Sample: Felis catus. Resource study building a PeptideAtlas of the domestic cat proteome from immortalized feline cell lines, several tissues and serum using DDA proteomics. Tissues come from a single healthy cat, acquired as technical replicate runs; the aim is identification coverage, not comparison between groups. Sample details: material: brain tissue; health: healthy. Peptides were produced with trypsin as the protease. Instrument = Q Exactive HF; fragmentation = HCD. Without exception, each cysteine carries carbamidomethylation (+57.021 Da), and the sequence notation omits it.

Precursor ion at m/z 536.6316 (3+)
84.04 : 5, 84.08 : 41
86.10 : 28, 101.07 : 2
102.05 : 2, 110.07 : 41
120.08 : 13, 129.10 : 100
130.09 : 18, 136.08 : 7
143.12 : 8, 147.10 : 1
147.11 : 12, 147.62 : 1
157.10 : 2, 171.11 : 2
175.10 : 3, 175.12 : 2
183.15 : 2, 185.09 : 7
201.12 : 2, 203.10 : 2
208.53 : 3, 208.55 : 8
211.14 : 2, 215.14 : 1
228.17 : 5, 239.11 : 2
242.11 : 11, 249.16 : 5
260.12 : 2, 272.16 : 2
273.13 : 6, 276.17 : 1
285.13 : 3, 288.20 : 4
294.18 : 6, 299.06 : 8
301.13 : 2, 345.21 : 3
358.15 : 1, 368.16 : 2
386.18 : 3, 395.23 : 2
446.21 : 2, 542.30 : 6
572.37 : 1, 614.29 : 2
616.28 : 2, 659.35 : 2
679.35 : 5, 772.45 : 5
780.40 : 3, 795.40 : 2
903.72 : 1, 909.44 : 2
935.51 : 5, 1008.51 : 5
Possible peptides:
#1 VKTTGIVETHFTFK | firm
Mods: none
Calculated mass: 1606.8719 Da
Cleavages seen: 9 of 13
Measured neutral mass: 1606.873 Da
Peak labels:
* 147.11 = y1 +K
* 294.18 = y2 +F
* 395.23 = y3 +T
* 542.30 = y4 +F
* 679.35 = y5 +H
* 780.40 = y6 +T
* 909.44 = y7 +E
* 1008.51 = y8 +V
* 228.17 = b2 +VK
* 129.10 = y1-H2O
* 130.09 = y1-NH3
* 276.17 = y2-H2O
* 211.14 = b2-NH3
* 242.11 = TTG-H2O internal
* 260.12 = TTG internal
* 272.16 = TGI internal
* 386.18 = THF internal
* 84.04 = imm. E-H2O
* 84.08 = imm. K-NH3
* 86.10 = imm. L/I
* 102.05 = imm. E
* 110.07 = imm. H
* 120.08 = imm. F